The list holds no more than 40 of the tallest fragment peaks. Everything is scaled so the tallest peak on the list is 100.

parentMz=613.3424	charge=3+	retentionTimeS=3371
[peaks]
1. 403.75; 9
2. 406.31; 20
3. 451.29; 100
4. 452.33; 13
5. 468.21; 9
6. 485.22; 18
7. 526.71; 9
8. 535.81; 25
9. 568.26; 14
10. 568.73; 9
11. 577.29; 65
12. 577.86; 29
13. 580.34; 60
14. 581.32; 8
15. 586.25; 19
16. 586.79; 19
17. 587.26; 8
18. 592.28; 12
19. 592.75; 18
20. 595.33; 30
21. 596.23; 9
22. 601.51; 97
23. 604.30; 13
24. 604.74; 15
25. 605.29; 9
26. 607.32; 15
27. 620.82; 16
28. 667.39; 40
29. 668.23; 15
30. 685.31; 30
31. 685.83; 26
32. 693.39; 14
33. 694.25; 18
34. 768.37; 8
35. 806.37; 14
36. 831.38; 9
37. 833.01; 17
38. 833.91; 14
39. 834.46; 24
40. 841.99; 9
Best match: [TMTpro]-YPQIYTTSEK[TMTpro] - firm, 99%
Mods: a TMTpro tag on the N-terminus and a TMTpro tag on K10
Chemical formula: C72[13C]14H134N14[15N]4O25
Precursor error: -3.5 ppm
Bonds covered: 8 of 9
Protein's organism: Homo sapiens
Annotation: 451.29 -> y1, 580.34 -> y2, 667.39 -> y3, 768.37 -> y4, 468.21 -> b1, 693.39 -> b3, 806.37 -> b4, 485.22 -> b5^2+, 535.81 -> b6^2+, 586.25 -> b7^2+, 577.29 -> b7-H2O^2+, 452.33 -> y1 isotope, 581.32 -> y2 isotope, 668.23 -> y3 isotope

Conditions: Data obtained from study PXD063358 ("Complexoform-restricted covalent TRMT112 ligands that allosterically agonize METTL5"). The material is from Homo sapiens. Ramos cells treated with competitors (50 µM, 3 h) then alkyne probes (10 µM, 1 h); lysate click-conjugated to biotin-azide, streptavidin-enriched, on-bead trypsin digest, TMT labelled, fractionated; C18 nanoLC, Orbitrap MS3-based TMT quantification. Sample conditions: strain: Ramos; material: cells; extract: streptavidin enrichment of probe-labelled proteins (protein-directed ABPP); method: TMT multiplex, MS3, Orbitrap; multiplexed conditions: DMSO or competitors FWG-1A, FWG-1B, FWG-2A, FWG-2B (50 µM, 3 h) followed by alkyne probes FWG-3A, FWG-3B, FWG-4A, FWG-4B (10 µM, 1 h); fraction: 08. The proteins had been digested by trypsin. Which fragmentation method? CID. The fragment scans are low resolution (about ±0.5 m/z).